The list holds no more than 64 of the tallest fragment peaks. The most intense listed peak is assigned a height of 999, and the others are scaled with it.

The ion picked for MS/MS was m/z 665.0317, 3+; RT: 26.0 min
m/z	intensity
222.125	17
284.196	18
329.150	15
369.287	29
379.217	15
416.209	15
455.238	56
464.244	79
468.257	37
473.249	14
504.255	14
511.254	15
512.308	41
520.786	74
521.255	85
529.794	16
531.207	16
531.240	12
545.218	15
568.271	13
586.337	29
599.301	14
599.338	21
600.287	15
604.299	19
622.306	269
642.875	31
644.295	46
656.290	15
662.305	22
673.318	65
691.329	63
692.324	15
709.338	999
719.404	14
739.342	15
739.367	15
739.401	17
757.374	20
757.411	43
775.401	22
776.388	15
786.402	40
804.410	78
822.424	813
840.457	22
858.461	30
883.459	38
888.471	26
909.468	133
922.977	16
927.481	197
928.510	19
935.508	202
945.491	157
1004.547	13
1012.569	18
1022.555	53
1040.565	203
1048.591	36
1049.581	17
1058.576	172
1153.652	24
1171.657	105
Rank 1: IGLLDSGTTSLILSTSDATK
ID confidence: 0.99
Chemical formula: C85H149N21O33 | Calculated monoisotopic mass: 1992.0627 Da | Precursor error: +5.3 ppm | Share of listed intensity explained: 76% | Bonds covered: 11 of 19 | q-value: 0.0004 | Observed mass: 1992.073 Da
Assigned peaks: 284.196 = b3+, 468.257 = y9++, 512.308 = b5+, 521.255 = y5+, 599.338 = b6+, 604.299 = y6-H2O+, 622.306 = y6+, 691.329 = y7-H2O+, 709.338 = y7+, 739.401 = b8-H2O+, 757.411 = b8+, 804.410 = y8-H2O+, 822.424 = y8+, 858.461 = b9+, 927.481 = b10-H2O+, 935.508 = y9+, 945.491 = b10+, 1040.565 = b11-H2O+, 1048.591 = y10+, 1058.576 = b11+, 1153.652 = b12-H2O+, 1171.657 = b12+

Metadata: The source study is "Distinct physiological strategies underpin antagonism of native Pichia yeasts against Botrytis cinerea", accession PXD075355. Organisms in this study: Pichia kudriavzevii and Pichia kluyveri. Recorded for this sample: material: cells from culture; treatment: mono-culture. Digestion enzyme: trypsin. Instrument used: timsTOF Pro.